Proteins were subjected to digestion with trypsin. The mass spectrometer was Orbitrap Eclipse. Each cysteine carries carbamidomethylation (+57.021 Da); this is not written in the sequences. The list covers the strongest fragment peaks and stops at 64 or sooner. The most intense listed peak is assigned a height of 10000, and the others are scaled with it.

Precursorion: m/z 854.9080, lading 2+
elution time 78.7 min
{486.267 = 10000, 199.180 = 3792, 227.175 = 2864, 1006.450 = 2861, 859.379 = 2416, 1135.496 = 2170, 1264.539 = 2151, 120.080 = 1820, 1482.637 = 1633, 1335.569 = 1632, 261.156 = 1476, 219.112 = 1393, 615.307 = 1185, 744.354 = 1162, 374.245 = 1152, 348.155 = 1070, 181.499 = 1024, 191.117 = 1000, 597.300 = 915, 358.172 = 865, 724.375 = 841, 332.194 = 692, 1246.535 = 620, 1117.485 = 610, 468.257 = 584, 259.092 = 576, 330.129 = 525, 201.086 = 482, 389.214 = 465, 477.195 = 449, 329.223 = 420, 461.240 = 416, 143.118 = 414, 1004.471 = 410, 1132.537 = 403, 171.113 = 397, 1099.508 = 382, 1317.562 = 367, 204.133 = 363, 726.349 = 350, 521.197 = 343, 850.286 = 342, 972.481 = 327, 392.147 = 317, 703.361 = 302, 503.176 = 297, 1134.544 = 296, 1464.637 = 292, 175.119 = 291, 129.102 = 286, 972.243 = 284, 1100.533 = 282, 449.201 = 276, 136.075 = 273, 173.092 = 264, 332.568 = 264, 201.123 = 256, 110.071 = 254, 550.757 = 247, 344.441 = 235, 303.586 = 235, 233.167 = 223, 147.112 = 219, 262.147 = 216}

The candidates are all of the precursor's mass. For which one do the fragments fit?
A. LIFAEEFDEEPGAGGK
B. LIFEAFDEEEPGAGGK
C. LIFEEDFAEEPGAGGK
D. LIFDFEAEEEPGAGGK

Candidate A, LIFAEEFDEEPGAGGK. b and y ions matched in the spectrum: 17 for A, 13 for B, 12 for C and 12 for D.

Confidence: very strong, 99%
Annotated peaks:
120.080  immonium F
129.102  y1-H2O+
147.112  y1+
173.092  AE-CO internal
191.117  FA-CO internal
199.180  a2+
201.086  AE internal
204.133  y2+
219.112  FA internal
227.175  b2+
259.092  EE internal
261.156  y3+
330.129  AEE internal
332.194  y4+
348.155  FAE internal
374.245  b3+
389.214  y5+
392.147  EFD internal
461.240  IFAE internal
477.195  FAEE internal
486.267  y6+
597.300  y7-H2O+
615.307  y7+
703.361  b6+
726.349  y8-H2O+
744.354  y8+
859.379  y9+
1006.450  y10+
1117.485  y11-H2O+
1135.496  y11+
1246.535  y12-H2O+
1264.539  y12+
1317.562  y13-H2O+
1335.569  y13+
1464.637  y14-H2O+
1482.637  y14+